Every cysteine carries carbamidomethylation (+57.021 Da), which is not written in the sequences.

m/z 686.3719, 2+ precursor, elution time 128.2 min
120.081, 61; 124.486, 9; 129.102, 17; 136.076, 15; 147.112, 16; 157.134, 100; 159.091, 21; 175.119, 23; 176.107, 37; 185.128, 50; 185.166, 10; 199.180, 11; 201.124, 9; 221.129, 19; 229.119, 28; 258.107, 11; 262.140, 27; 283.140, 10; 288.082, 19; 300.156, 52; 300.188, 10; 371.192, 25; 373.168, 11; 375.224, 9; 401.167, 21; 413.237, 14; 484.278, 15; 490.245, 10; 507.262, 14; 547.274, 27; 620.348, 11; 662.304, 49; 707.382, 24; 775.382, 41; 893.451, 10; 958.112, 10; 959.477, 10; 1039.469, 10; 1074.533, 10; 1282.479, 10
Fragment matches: 147.11: y1 +K | 262.14: y2 +D | 375.22: y3 +I | 490.25: y4 +D | 547.27: y5 +G | 662.30: y6 +N[Deamidated] | 775.38: y7 +L | 1074.53: y10 +DAI | 185.13: b2 +AI | 413.24: b4 +ID | 484.28: b5 +A | 129.10: y1-H2O | 157.13: a2 | 201.12: internal ID-CO | 229.12: internal ID | 288.08: internal N[Deamidated]GD | 300.16: internal IDA | 401.17: internal LN[Deamidated]GD
Interpretation: AIIDAILN[Deamidated]GDIDK
Match probability: 0.99
Modifications: deamidation on N8
Formula: C60H102N14O22
Monoisotopic mass: 1370.7293 Da
Explained intensity: 58%
Cleavages seen: 11 of 12
From protein: Phosphoenolpyruvate carboxykinase (ATP) (pckA, B4F025)
Location: 456-468
Organism: Proteus mirabilis
Order not fixed by the main ion series: A1-I2

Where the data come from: Organisms in this study: Candida albicans and Proteus mirabilis HI4320. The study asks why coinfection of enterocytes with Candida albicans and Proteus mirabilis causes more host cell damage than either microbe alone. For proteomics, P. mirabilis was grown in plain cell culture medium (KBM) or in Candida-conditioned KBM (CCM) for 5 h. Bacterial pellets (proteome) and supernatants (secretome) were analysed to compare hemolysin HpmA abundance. Digestion of the proteins employed trypsin. The data come from Q Exactive HF.